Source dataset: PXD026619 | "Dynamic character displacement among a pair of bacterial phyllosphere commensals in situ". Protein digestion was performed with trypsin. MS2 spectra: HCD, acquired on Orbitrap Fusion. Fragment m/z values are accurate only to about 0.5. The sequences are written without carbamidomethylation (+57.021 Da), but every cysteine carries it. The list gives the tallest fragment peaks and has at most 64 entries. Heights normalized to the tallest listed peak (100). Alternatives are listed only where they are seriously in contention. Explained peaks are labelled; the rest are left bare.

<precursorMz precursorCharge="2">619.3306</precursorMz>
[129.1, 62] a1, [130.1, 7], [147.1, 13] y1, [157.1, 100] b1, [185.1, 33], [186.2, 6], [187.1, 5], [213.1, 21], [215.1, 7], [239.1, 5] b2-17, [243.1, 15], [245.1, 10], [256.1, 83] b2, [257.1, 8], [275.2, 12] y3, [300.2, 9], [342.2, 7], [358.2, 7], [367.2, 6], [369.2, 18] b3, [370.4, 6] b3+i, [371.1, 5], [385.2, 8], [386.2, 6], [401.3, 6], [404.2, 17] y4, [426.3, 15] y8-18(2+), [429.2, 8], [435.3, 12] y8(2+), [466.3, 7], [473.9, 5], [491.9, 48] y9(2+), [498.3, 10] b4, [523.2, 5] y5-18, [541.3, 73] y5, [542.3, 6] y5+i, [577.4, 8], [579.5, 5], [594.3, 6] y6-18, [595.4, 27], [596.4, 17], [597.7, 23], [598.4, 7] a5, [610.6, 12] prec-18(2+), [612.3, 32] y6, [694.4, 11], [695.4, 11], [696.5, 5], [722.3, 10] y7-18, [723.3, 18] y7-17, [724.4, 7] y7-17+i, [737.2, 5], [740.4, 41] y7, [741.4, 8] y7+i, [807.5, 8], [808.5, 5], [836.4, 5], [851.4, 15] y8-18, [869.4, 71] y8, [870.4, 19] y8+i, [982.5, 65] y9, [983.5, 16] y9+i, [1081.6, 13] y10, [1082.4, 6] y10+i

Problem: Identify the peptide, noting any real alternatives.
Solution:
- (carb)-IVLEQAHEGAK	90%

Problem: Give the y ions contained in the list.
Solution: y1, y3, y4, y5, y6, y7, y8, y9 and y10.